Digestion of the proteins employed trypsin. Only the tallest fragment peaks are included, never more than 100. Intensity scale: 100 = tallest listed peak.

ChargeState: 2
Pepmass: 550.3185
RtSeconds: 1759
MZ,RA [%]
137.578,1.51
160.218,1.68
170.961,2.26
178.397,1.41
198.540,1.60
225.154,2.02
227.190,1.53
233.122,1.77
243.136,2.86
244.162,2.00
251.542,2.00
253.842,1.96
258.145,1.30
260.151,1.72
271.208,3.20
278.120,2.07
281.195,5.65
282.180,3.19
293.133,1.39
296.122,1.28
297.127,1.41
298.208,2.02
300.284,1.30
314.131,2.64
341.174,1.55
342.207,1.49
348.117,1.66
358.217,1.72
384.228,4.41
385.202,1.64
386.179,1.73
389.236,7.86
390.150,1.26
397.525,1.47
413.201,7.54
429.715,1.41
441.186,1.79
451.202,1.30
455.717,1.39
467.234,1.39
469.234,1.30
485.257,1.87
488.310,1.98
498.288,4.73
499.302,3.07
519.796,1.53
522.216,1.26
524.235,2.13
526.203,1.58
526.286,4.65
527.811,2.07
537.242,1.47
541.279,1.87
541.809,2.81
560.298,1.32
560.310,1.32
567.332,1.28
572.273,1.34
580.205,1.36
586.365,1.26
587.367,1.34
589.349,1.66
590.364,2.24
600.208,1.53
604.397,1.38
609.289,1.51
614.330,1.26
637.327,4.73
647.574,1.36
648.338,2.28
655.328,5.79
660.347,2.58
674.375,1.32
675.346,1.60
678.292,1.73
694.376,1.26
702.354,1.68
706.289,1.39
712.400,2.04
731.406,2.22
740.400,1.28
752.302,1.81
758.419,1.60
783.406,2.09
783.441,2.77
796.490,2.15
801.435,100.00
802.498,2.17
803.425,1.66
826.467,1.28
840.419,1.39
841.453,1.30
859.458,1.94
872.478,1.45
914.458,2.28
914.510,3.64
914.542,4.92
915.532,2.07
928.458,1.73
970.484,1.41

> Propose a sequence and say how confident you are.
[Carbamidomethyl]-KIPDTVLEK - 85%

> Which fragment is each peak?
  389.236 y3
  488.310 y4
  589.349 y5
  801.435 y7
  914.510 y8
  258.145 y2-H2O
  783.406 y7-H2O
  281.195 b2-H2O
  282.180 b2-NH3
  694.376 b6-NH3
  271.208 a2
  541.809 parent-NH3++
  296.122 internal-PDT-H2O
  314.131 internal-PDT
  413.201 internal-PDTV
  526.286 internal-PDTVL
  655.328 internal-PDTVLE

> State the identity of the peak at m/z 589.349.
What appears at m/z 589.349 is y5, namely the last 5 residues (TVLEK), charge 1+.